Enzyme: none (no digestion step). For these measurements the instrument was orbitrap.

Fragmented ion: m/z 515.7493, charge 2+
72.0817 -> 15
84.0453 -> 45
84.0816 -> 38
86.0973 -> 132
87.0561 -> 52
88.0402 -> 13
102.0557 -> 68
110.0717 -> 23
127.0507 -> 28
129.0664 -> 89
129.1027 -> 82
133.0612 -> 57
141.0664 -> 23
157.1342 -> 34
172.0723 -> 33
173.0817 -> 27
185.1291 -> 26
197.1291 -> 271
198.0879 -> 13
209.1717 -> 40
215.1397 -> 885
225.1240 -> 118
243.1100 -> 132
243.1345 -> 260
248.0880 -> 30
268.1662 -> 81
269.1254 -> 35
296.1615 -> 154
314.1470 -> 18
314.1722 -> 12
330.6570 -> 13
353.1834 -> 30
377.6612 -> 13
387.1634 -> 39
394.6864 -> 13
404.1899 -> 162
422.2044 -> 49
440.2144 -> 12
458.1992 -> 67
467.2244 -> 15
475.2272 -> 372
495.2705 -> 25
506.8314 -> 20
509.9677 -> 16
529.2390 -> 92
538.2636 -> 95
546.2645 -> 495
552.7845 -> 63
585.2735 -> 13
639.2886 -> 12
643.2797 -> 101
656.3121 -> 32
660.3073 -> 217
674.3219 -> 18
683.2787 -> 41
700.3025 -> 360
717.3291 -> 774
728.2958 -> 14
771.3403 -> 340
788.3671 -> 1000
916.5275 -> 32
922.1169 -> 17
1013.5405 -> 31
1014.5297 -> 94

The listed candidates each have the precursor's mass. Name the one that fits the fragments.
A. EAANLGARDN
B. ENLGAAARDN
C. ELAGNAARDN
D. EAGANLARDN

C fits best. Matched b and y ions stand at 4 for A, 6 for B, 12 for C and 4 for D.

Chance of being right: 99%
Assigned peaks: y1 at 133.0612; y2 at 248.0880; y3 at 404.1899; y4 at 475.2272; y5 at 546.2645; y6 at 660.3073; y6 2+ at 330.6570; y7 at 717.3291; y8 at 788.3671; y8 2+ at 394.6864; b2 at 243.1345; b3 at 314.1722; y3-NH3 at 387.1634; y4-NH3 at 458.1992; y5-NH3 at 529.2390; y6-NH3 at 643.2797; y7-NH3 at 700.3025; y8-NH3 at 771.3403; b2-H2O at 225.1240; b3-H2O at 296.1615; b4-H2O at 353.1834; b5-H2O at 467.2244; b6-H2O at 538.2636; a1 at 102.0557; a2 at 215.1397; int(AG) at 129.0664; int(LA-CO) at 157.1342; int(GN) at 172.0723; int(LA) at 185.1291; int(AGN) at 243.1100; int(AGNA) at 314.1470; imm. E-H2O at 84.0453; imm. L/I at 86.0973; imm. N at 87.0561; imm. D at 88.0402